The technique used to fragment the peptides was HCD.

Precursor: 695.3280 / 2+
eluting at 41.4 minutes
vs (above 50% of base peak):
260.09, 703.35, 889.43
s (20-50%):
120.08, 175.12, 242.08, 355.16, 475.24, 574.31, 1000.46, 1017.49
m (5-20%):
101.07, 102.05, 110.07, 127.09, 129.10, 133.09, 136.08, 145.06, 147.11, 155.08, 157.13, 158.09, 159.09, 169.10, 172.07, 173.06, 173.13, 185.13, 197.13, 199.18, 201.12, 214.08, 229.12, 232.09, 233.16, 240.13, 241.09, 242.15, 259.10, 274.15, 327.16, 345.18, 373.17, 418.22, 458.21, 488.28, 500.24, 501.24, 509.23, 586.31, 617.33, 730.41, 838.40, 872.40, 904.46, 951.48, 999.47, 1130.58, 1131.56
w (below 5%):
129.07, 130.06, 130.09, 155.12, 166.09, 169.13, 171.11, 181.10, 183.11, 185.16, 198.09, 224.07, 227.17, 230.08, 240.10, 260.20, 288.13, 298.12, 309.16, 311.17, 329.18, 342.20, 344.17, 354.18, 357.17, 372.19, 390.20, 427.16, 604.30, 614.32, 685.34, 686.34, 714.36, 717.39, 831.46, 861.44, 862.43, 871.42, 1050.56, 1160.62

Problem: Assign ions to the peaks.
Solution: 101.07 is imm Q, 102.05 is imm E, 145.06 is a2, 158.09 is y1-NH3, 159.09 is imm W, 173.06 is b2, 173.13 is internal SL-CO, 175.12 is y1, 183.11 is internal SL-H2O, 201.12 is internal SL, 229.12 is internal EV, 232.09 is a3, 242.08 is b3-H2O, 242.15 is internal LQ, 260.09 is b3, 311.17 is internal SLQ-H2O, 329.18 is internal SLQ, 344.17 is y2-NH3, 345.18 is a4, 355.16 is b4-H2O, 373.17 is b4, 418.22 is y3, 458.21 is y4-NH3, 475.24 is y4, 500.24 is y8-H2O^2, 574.31 is y5, 685.34 is y6-H2O, 703.35 is y6, 871.42 is y7-H2O, 872.40 is y7-NH3, 889.43 is y7, 999.47 is y8-H2O, 1000.46 is y8-NH3, 1017.49 is y8, 1130.58 is y9

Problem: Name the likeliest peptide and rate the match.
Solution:
  DGSLQWEVGGWR [99%]

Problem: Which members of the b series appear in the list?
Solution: b2, b3 and b4.

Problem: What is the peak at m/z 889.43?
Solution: m/z 889.43 corresponds to y7, i.e. the last 7 residues (WEVGGWR), charge 1+.

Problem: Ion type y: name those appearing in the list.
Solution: y1, y3, y4, y5, y6, y7, y8 and y9.